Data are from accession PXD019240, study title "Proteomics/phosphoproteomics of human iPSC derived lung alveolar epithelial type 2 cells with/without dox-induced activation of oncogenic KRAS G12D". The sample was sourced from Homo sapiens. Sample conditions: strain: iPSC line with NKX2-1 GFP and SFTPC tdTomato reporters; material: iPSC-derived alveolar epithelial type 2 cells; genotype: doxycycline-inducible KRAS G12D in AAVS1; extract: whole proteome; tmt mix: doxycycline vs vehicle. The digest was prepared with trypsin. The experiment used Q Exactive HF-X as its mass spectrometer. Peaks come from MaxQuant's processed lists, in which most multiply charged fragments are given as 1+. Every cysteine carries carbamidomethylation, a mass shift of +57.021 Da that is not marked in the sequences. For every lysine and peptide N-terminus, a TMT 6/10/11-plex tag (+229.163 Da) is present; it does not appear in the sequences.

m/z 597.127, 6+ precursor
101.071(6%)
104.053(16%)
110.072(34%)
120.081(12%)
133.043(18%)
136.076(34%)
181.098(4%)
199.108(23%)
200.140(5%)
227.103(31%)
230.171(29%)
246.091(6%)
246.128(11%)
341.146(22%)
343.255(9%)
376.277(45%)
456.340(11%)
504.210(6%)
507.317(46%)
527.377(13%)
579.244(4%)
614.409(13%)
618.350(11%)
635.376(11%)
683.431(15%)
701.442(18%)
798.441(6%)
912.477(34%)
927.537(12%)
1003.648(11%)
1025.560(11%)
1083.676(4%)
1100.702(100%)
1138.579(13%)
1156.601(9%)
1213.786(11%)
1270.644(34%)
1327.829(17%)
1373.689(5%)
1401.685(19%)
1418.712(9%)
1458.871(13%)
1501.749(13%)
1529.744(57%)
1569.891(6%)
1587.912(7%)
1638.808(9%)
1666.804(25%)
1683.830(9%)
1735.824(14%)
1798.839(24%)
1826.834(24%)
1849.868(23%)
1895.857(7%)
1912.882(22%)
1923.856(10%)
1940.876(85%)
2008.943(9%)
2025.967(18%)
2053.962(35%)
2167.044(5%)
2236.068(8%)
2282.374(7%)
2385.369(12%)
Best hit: NARPEDLMNMQHCNLLCLPENYQMK
Estimated probability: 99%
Mods: only the fixed ones
Formula: C145[13C]8H247N41[15N]2O45S5
Calculated mass: 3576.7174 Da
Matched intensity: 67%
Bond coverage: 16 of 24
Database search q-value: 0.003
From protein: N-alpha-acetyltransferase 10 (NAA10, P41227)
Protein's organism: Homo sapiens
Observed mass: 3576.718 Da
Residues whose order the peaks leave open: N1-D6, C17-L18, P19-N21
Peak annotations: 101.071 immonium Q, 104.053 immonium M, 110.072 immonium H, 133.043 immonium C(cam), 136.076 immonium Y, 199.108 int(PE-CO), 227.103 int(PE), 230.171 intact tag, 246.091 int(MN), 341.146 int(PEN), 376.277 y1, 504.210 int(PENY), 507.317 y2, 618.350 y3-NH3, 635.376 y3, 798.441 y4, 912.477 b6, 1025.560 b7, 1138.579 y7, 1156.601 b8, 1270.644 b9, 1373.689 a10, 1401.685 b10, 1501.749 a11, 1529.744 b11, 1638.808 a12, 1666.804 b12, 1798.839 a13, 1826.834 b13, 1912.882 a14, 1923.856 b14-NH3, 1940.876 b14, 2025.967 a15, 2053.962 b15, 2167.044 b16